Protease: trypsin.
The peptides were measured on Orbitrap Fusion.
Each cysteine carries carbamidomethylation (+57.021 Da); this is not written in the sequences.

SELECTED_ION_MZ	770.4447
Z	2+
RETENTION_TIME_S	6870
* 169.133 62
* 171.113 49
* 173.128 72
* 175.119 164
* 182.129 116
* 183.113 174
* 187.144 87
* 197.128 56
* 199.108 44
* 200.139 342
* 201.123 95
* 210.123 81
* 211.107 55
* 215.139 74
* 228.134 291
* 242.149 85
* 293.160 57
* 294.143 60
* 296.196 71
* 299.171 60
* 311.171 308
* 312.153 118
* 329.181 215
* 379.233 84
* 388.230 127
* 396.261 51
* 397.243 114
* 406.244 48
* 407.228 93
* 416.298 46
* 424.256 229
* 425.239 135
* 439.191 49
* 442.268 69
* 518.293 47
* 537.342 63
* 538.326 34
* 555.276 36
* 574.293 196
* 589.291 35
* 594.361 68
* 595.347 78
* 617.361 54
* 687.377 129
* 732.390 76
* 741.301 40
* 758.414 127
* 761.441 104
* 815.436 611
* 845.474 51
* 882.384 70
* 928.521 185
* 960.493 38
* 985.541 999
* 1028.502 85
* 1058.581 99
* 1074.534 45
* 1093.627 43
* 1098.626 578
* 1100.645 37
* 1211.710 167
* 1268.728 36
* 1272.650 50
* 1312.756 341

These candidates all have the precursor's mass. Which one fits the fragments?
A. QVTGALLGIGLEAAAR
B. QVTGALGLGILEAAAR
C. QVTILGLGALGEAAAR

It's C: QVTILGLGALGEAAAR. Matched b and y ions per candidate: 7 for A, 6 for B and 14 for C.

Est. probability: 99%
Assigned peaks:
ion	m/z
internal LG	171.113
internal VT-CO	173.128
y1	175.119
internal VT-H2O	183.113
internal TI-CO	187.144
internal TI-H2O	197.128
a2	200.139
internal VT	201.123
b2-H2O	210.123
b2-NH3	211.107
internal TI	215.139
b2	228.134
internal LGA	242.149
internal GLGA	299.171
b3-H2O	311.171
b3-NH3	312.153
b3	329.181
y4	388.230
b4-H2O	424.256
b4-NH3	425.239
b4	442.268
b5-H2O	537.342
b5-NH3	538.326
y6	574.293
b6-H2O	594.361
b6-NH3	595.347
y7	687.377
y8	758.414
parent-H2O^2	761.441
y9	815.436
y10	928.521
y11	985.541
y12	1098.626
y13	1211.710
y14	1312.756
Apparently also in the isolation window: EGGNVLLLDEPTNDLDVETLR (3+, m/z 771.39): y4 518.293, y5 617.361, y6 732.390, y7 845.474, y8 960.493, y9 1074.534